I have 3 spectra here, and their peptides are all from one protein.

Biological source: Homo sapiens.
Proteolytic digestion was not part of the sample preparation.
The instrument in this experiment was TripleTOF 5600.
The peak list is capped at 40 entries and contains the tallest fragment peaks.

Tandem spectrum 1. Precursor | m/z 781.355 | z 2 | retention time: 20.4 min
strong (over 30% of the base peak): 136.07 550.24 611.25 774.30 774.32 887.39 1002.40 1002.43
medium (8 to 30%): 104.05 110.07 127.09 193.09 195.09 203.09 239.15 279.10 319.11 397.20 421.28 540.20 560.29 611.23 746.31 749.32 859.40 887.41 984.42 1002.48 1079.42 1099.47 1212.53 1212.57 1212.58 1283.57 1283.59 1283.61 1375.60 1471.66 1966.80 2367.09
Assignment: HGSEEAYIDPIAME [99%]
Peak identities:
* 279.10 = y2
* 560.29 = y5
* 195.09 = b2
* 540.20 = b5
* 611.25 = b6
* 774.30 = b7
* 887.39 = b8
* 1002.43 = b9
* 1099.47 = b10
* 550.24 = b10²⁺
* 1212.57 = b11
* 1283.59 = b12
* 984.42 = b9-H2O
* 746.31 = a7
* 859.40 = a8
* 203.09 = internal-AM
* 397.20 = internal-DPIA
* 104.05 = M immonium
* 110.07 = H immonium
* 136.07 = Y immonium

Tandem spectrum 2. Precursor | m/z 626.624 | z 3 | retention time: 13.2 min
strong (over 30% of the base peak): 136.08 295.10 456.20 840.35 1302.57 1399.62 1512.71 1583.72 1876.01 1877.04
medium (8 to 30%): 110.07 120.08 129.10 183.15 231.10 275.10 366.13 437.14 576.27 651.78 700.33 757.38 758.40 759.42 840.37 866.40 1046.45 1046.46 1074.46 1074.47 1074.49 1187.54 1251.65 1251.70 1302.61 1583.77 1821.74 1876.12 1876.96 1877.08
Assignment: GSRHGSEEAYIDPIAM[Oxidation]E [99%]
Peak identities:
* 295.10 = y2
* 366.13 = y3
* 576.27 = y5
* 840.35 = b8
* 456.20 = b9²⁺
* 1074.46 = b10
* 1187.54 = b11
* 1302.57 = b12
* 651.78 = b12²⁺
* 1399.62 = b13
* 1512.71 = b14
* 1583.72 = b15
* 231.10 = y2-CH4SO
* 1046.46 = a10
* 110.07 = H immonium
* 136.08 = Y immonium

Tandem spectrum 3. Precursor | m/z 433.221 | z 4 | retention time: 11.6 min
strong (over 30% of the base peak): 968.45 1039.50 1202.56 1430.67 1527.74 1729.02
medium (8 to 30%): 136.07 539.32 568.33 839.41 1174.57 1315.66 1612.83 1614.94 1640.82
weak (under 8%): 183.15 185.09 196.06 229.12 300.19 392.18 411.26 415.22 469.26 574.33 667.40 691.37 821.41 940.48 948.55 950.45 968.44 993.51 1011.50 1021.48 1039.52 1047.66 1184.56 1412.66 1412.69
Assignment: KGSRHGSEEAYIDPIA [99%]
Peak identities:
* 300.19 = y3
* 415.22 = y4
* 691.37 = y6
* 839.41 = b8
* 968.45 = b9
* 1039.50 = b10
* 1202.56 = b11
* 1315.66 = b12
* 1430.67 = b13
* 1527.74 = b14
* 1640.82 = b15
* 821.41 = b8-H2O
* 950.45 = b9-H2O
* 1021.48 = b10-H2O
* 1184.56 = b11-H2O
* 1412.66 = b13-H2O
* 1011.50 = a10
* 1174.57 = a11
* 1612.83 = a15
* 229.12 = internal-ID
* 392.18 = internal-YID

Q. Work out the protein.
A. Linker for activation of T-cells family member 2 (LAT2, Q9GZY6).

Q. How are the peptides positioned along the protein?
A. KGSRHGSEEAYIDPIA (100-115), GSRHGSEEAYIDPIAME (101-117), HGSEEAYIDPIAME (104-117).

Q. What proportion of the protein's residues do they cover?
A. 18 of 243 residues covered (7%).